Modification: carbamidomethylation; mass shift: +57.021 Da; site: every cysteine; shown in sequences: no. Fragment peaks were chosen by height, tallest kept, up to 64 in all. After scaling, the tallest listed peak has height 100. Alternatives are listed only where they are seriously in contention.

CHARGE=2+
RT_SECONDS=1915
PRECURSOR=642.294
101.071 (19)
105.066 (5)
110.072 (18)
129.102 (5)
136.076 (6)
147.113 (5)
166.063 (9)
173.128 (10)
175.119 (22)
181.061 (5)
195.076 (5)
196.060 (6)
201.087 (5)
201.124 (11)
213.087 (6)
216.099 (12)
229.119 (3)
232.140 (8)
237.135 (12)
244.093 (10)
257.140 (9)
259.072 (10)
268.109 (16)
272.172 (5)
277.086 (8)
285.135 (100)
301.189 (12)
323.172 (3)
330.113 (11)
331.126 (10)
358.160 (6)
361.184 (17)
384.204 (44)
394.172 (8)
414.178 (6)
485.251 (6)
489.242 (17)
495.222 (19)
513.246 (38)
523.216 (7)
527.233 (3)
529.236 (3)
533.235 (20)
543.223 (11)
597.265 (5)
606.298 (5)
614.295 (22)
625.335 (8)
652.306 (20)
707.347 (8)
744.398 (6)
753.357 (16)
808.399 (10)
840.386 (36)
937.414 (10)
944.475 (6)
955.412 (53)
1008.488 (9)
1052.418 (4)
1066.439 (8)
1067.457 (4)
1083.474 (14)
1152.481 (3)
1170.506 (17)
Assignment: LSQDSTYQGER
Confidence: very high, 99%
Could also be: -
Molecular formula: C52H82N16O22; Intensity explained: 37%; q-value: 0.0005; Precursor neutral mass: 1282.573 Da; Specificity: one end was not made by the enzyme
Fragment assignments: y1 = 175.119, y3 = 361.184, y4 = 489.242, y5 = 652.306, y6 = 753.357, y7 = 840.386, y8 = 955.412, y9 = 1083.474, y10 = 1170.506, b2 = 201.124, y9-17 = 1066.439, y9-18^2 = 533.235, a2 = 173.128, a3 = 301.189, int SQD = 331.126, immonium Q = 101.071, immonium Y = 136.076

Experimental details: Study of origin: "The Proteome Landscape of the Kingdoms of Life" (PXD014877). Sample details: organism: Gallus gallus; fraction: high-pH fraction 7. Enzyme used for proteolysis: trypsin. Instrument: Q Exactive, HCD.